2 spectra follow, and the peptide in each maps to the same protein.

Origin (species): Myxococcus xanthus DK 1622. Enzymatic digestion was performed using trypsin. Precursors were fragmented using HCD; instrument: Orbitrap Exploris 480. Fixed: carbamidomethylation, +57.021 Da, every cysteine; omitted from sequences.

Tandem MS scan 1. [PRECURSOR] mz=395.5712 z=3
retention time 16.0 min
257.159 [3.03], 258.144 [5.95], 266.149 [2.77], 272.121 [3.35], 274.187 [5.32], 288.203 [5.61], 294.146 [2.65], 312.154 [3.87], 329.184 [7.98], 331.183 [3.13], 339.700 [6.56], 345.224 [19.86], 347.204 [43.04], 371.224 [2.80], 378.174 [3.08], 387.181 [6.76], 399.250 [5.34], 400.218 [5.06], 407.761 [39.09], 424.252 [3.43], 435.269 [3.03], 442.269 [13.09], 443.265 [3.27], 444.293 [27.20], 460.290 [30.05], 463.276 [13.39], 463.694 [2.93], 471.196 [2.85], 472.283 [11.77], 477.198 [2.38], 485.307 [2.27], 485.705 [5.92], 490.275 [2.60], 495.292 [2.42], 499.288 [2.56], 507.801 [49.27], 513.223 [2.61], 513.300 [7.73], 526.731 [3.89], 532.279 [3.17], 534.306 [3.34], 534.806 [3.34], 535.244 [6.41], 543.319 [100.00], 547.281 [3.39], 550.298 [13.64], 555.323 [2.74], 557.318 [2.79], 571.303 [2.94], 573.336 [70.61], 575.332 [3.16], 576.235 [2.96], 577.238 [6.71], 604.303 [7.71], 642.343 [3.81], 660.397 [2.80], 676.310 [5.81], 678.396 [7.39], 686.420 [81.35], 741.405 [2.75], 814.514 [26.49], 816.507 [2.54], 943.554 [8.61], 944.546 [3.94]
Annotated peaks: y10 2+ = 543.319, y6 = 686.420, y5 = 573.336, y9 2+ = 507.801, y7 2+ = 407.761, y4 = 444.293, y7 = 814.514, y3 = 345.224, y8-H2O 2+ = 463.276, int AEKI = 442.269, y8 2+ = 472.283, y8 = 943.554, int AEK = 329.184, int EK = 258.144, y7-NH3 2+ = 399.250, y2 = 274.187, int AAEK = 400.218, y10-NH3 2+ = 534.806, y2-NH3 = 257.159, y5-H2O = 555.323, b5 = 499.288
Putative IDs:
* VAAEKIEVAVR - confident

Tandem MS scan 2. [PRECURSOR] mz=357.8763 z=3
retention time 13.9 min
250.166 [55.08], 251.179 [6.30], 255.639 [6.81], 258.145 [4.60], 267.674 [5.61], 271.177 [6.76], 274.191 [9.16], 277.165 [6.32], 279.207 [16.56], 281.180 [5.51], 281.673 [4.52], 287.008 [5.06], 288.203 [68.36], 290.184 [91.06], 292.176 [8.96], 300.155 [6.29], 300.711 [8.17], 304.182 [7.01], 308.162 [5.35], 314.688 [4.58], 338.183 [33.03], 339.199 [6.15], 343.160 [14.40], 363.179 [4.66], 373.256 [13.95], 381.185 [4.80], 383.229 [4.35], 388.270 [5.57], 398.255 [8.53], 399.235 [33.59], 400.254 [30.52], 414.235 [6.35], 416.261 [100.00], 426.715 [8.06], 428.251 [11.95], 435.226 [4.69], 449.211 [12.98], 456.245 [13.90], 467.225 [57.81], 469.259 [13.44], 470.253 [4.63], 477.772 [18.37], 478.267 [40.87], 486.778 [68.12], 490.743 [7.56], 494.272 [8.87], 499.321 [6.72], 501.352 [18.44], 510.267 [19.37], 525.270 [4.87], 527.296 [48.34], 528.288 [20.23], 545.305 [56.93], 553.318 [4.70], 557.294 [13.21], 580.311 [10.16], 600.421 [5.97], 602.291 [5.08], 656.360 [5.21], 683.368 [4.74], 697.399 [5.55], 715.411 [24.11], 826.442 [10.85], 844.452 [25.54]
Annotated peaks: y3 = 416.261, y2 = 288.203, y8 2+ = 486.778, y4 = 545.305, y4-H2O = 527.296, y8-NH3 2+ = 478.267, y3-NH3 = 399.235, y7 = 844.452, y6 = 715.411, y8-H2O 2+ = 477.772, int KEGL = 428.251, y7-H2O = 826.442, y2-NH3 = 271.177, b4 = 414.235, int EGL = 300.155, b3-H2O = 339.199, y6-H2O = 697.399, b6 = 656.360, int KE = 258.145
Putative IDs:
* VKEGLEQLR - confident
Likely interfering peptide: HKDLLEYR, 3+, precursor 358.53. Ions: y2 = 338.183, b3 = 381.185, y3 = 467.225, b4 = 494.272, y4 = 580.311

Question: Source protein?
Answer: Uncharacterized protein (MXAN_6673, Q1CXT3).

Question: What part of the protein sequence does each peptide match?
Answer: VKEGLEQLR (85-93), VAAEKIEVAVR (102-112).

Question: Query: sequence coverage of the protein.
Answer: The peptides cover 20 of the 207 residues, i.e. 10%.